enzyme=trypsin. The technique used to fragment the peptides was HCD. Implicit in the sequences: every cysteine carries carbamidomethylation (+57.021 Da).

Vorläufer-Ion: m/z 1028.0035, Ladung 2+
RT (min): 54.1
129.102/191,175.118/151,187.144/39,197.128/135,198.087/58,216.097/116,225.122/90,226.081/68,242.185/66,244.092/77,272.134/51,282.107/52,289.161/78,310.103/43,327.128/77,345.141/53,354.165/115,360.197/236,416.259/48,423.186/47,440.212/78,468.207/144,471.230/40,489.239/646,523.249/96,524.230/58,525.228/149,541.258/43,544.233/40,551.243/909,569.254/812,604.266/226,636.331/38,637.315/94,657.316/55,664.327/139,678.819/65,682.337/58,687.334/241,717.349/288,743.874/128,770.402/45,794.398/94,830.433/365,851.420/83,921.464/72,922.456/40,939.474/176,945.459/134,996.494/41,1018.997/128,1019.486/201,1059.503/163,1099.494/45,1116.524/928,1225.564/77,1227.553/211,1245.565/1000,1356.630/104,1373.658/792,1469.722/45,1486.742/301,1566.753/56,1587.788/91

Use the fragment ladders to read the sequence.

At charge 2+, a precursor m/z of 1028.0035 gives a neutral mass of 2053.992 Da.

y ions in order from the C-terminus, measured from water plus a proton (19.018):
y1 175.118: +156.100 = R
y2 289.161: +114.043 = N
y3 360.197: +71.036 = A
y4 489.239: +129.042 = E
y5 604.266: +115.027 = D
y6 717.349: +113.083 = L/I
y7 830.433: +113.084 = L/I
y8 945.459: +115.026 = D
y9 1059.503: +114.044 = N
y10 1116.524: +57.021 = G
y11 1245.565: +129.041 = E
y12 1373.658: +128.093 = K
y13 1486.742: +113.084 = L/I
y14 1587.788: +101.046 = T
From the last y ion to the whole peptide (MH+): 467.21 = an unread stretch

The b-ion series, read from the N-terminus, with a start of 1.007 (one proton):
b? 225.122: +224.115 = an unread stretch
b? 354.165: +129.043 = E
b? 468.207: +114.042 = N
b? 569.254: +101.047 = T
b? 682.337: +113.083 = L/I
b? 939.474: +257.137 = tentatively E + K, or R + T, order unknown
b? 996.494: +57.020 = G
b? 1225.564: +229.070 = tentatively D + N, order unknown
b? 1566.753: +341.189 = an unread stretch

Sequence with mass gaps: (224.115 Da)ENTLKEGNDLLDEANR. Each L may be isoleucine.

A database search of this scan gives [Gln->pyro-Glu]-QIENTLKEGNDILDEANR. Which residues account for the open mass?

- [Gln->pyro-Glu]-QI: calculated 224.116, observed 224.115
The whole peptide comes to 2053.992 Da, against 2053.992 measured.

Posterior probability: 99%
Assigned peaks: y1 (175.118); y2 (289.161); y3 (360.197); y4 (489.239); y5 (604.266); y6 (717.349); y7 (830.433); y8 (945.459); y9 (1059.503); y10 (1116.524); y11 (1245.565); y12 (1373.658); y12 2+ (687.334); y13 (1486.742); y13 2+ (743.874); y14 (1587.788); y14 2+ (794.398); y15 2+ (851.420); b2 (225.122); b3 (354.165); b4 (468.207); b5 (569.254); b6 (682.337); b8 (939.474); b9 (996.494); b11 (1225.564); b14 (1566.753); y2-NH3 (272.134); y4-H2O (471.230); y10-NH3 (1099.494); y11-H2O (1227.553); y12-NH3 (1356.630); y12-NH3 2+ (678.819); y13-NH3 (1469.722); b5-H2O (551.243); b6-H2O (664.327); b8-H2O (921.464); b8-NH3 (922.456); a2 (197.128); a4 (440.212); a5 (541.258); prec-H2O 2+ (1018.997); prec-NH3 2+ (1019.486); int NT-H2O (198.087); int NT (216.097); int EN-H2O (226.081); int LK (242.185); int EN (244.092); int ENT-H2O (327.128); int ENT (345.141)